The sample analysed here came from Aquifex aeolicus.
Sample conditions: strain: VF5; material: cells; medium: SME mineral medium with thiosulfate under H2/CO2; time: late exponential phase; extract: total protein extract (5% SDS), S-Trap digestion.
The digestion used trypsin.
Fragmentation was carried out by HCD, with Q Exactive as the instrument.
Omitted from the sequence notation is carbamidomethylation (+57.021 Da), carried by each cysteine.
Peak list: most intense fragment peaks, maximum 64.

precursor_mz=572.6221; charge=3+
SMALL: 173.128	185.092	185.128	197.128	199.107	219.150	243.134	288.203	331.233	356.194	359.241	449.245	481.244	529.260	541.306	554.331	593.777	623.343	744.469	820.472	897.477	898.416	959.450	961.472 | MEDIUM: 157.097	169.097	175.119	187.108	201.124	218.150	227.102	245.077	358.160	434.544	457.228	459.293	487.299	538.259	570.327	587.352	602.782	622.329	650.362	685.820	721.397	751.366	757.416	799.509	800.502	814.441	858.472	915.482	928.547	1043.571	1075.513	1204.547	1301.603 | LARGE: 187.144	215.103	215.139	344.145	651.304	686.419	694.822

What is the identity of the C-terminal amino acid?
The residue is arginine (R).

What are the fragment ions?
175.119 -> y1 | 288.203 -> y2 | 359.241 -> y3 | 487.299 -> y4 | 650.362 -> y5 | 721.397 -> y6 | 915.482 -> y8 | 1075.513 -> y9 | 538.259 -> y9(2+) | 1204.547 -> y10 | 602.782 -> y10(2+) | 1301.603 -> y11 | 651.304 -> y11(2+) | 694.822 -> y12(2+) | 751.366 -> y13(2+) | 215.139 -> b2 | 593.777 -> y10-H2O(2+) | 685.820 -> y12-H2O(2+) | 197.128 -> b2-H2O | 623.343 -> b6-H2O | 187.144 -> a2 | 157.097 -> int(SP-CO) | 173.128 -> int(IS-CO) | 185.092 -> int(SP) | 185.128 -> int(AI) | 199.107 -> int(PE-CO) | 201.124 -> int(IS) | 227.102 -> int(PE)

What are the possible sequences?
TIISPECGHAYQAIR (secure, 99%)
Further peaks fit a co-eluting peptide: VDEIVQQIAK, 2+, precursor 571.82. Ions: 215.103 -> b2 | 218.150 -> y2 | 331.233 -> y3 | 344.145 -> b3 | 457.228 -> b4 | 459.293 -> y4 | 587.352 -> y5 | 686.419 -> y6 | 799.509 -> y7 | 928.547 -> y8 | 1043.571 -> y9